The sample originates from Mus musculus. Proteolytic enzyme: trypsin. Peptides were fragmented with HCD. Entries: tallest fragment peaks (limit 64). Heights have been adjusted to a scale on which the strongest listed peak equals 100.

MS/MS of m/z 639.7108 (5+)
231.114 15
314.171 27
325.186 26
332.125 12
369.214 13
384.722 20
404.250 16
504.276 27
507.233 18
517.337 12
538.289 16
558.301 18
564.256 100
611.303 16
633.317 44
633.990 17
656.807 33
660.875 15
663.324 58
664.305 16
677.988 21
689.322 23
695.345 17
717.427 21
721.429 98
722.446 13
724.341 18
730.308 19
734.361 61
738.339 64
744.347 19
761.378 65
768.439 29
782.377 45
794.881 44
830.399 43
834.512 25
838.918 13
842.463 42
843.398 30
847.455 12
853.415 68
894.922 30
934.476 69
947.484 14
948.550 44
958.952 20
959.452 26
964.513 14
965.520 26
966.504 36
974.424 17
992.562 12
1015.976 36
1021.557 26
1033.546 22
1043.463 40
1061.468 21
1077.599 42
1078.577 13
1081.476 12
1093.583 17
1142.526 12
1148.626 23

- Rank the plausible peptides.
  {"KEHPDRFIEC(cam)YIAEQNMVSIAVGC(cam)ATR": 0.99}

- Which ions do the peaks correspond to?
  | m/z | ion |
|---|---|
| 314.171 | internal IAE |
| 507.233 | y4 |
| 564.256 | y5 |
| 656.807 | b10^2+ |
| 663.324 | y6 |
| 734.361 | y7 |
| 738.339 | b11^2+ |
| 794.881 | b12^2+ |
| 830.399 | b13^2+ |
| 894.922 | b14^2+ |
| 934.476 | y9 |
| 958.952 | b15^2+ |
| 959.452 | b15^2+ iso1 |
| 1015.976 | b16^2+ |
| 1033.546 | y10 |
Likely interfering peptide: MAENLGFLGSLK/2 at m/z 640.34, with b3 332.125, y4 404.250, y5 517.337, y7 721.429, y8 834.512, y9 948.550, y10 1077.599, y11 1148.626